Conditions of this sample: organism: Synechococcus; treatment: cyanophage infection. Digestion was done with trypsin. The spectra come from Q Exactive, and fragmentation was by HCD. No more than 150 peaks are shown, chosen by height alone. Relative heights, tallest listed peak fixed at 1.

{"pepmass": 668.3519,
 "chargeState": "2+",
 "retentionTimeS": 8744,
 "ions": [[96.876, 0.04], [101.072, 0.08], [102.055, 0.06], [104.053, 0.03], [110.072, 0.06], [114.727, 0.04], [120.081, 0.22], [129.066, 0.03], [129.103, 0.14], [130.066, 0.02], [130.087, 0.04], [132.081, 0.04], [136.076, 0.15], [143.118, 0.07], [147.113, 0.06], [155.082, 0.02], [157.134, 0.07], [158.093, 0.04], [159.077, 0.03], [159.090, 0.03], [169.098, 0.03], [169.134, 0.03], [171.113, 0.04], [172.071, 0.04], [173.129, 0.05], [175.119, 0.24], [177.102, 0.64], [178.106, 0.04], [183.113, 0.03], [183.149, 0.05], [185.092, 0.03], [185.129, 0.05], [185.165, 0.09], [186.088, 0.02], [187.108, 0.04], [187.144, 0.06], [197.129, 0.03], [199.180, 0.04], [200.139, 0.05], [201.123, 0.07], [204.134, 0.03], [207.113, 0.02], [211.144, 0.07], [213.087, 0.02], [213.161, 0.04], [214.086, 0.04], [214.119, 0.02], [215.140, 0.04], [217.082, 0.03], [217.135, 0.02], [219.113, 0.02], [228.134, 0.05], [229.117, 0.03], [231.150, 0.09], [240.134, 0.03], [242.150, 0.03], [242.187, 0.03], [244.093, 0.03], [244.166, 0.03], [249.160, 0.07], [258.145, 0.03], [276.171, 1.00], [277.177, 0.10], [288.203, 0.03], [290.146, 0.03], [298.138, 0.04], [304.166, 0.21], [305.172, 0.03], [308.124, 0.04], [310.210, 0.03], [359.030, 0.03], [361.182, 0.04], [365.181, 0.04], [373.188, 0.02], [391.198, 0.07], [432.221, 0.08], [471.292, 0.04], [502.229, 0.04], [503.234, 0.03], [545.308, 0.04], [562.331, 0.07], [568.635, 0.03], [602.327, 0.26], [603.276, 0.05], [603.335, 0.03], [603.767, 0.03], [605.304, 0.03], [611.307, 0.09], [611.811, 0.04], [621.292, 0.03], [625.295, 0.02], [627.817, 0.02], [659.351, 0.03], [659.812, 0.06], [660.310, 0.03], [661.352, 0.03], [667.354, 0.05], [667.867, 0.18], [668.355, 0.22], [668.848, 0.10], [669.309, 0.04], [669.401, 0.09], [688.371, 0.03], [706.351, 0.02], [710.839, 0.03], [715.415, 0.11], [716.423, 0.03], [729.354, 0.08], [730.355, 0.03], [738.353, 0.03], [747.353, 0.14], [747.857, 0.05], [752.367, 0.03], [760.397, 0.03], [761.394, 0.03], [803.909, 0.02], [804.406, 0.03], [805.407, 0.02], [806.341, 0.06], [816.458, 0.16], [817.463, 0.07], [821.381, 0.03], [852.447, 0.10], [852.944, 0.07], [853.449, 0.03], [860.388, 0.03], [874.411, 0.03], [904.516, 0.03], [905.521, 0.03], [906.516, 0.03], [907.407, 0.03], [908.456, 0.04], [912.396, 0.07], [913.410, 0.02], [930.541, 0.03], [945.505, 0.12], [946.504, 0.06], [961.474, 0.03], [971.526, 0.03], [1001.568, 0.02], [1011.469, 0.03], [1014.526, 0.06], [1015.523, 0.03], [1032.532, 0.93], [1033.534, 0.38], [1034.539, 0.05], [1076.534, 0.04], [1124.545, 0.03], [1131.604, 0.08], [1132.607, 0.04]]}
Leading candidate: (+57.02)-FVSETLGLAADR (85%)
Mods: carbamidomethylation on the N-terminus
Monoisotopic mass: 1334.6830 Da
Precursor mass error: +4.7 ppm
Explained intensity: 57%
Ion assignments: 102.055 immonium E, 120.081 immonium F, 143.118 internal LG-CO, 157.134 internal LA-CO, 158.093 y(1)-NH3, 169.098 internal VS-H2O, 171.113 internal LG, 175.119 y(1), 177.102 a(1), 178.106 a(1) M+1, 185.129 internal LA, 187.108 internal VS, 187.144 internal TL-CO, 197.129 internal TL-H2O, 215.140 internal TL, 217.082 internal SE, 242.150 internal GLA, 276.171 a(2), 277.177 a(2) M+1, 290.146 y(2), 304.166 b(2), 305.172 b(2) M+1, 361.182 y(3), 373.188 b(3)-H2O, 391.198 b(3), 432.221 y(4), 502.229 b(4)-H2O, 545.308 y(5), 602.327 y(6), 603.276 b(5)-H2O, 603.335 y(6) M+1, 621.292 b(5), 659.351 p-H2O++, 668.355 p++, 715.415 y(7), 716.423 y(7) M+1, 816.458 y(8), 817.463 y(8) M+1, 945.505 y(9), 946.504 y(9) M+1, 1014.526 y(10)-H2O, 1015.523 y(10)-H2O M+1, 1032.532 y(10), 1033.534 y(10) M+1, 1034.539 y(10) M+2, 1131.604 y(11), 1132.607 y(11) M+1